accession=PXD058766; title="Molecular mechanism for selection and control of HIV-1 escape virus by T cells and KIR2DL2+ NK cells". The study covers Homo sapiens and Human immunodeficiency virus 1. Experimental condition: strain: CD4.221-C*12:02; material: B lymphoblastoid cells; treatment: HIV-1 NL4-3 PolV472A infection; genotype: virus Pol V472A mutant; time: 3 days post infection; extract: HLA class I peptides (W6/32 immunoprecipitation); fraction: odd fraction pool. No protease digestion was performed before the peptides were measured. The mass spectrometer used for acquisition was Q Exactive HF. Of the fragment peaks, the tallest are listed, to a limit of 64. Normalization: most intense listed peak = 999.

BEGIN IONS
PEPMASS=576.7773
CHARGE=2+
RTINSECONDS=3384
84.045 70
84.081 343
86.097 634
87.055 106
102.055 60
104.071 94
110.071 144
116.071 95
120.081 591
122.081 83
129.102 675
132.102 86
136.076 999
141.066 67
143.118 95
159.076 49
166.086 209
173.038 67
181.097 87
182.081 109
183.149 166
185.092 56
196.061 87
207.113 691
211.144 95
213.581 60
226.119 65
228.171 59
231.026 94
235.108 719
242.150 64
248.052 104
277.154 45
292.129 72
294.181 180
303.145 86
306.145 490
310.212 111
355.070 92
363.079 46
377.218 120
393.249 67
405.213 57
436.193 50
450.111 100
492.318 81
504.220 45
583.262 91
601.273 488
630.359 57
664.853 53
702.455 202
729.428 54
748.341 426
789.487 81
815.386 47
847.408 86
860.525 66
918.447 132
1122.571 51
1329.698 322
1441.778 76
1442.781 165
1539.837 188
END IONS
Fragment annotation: 166.086 = y1; 303.145 = y2; 504.220 = y4; 601.273 = y5; 748.341 = y6; 847.408 = y7; 918.447 = y8; 235.108 = b2; 306.145 = b3; 405.213 = b4; 583.262 = y5-H2O; 207.113 = a2; 377.218 = a4; 185.092 = internal PS; 242.150 = internal AAV; 436.193 = internal PSNH; 87.055 = immonium N; 110.071 = immonium H; 120.081 = immonium F; 136.076 = immonium Y
Sequence: YAAVFPSNHF
Estimated confidence: 99%
Mods: none
Theoretical neutral mass: 1151.5400 Da
Bonds covered: 7 of 9
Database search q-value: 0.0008
Protein match: Large neutral amino acids transporter small subunit 3 (SLC43A1, O75387)
Residues: 467-476
Taxon: Homo sapiens
Neutral mass: 1151.540 Da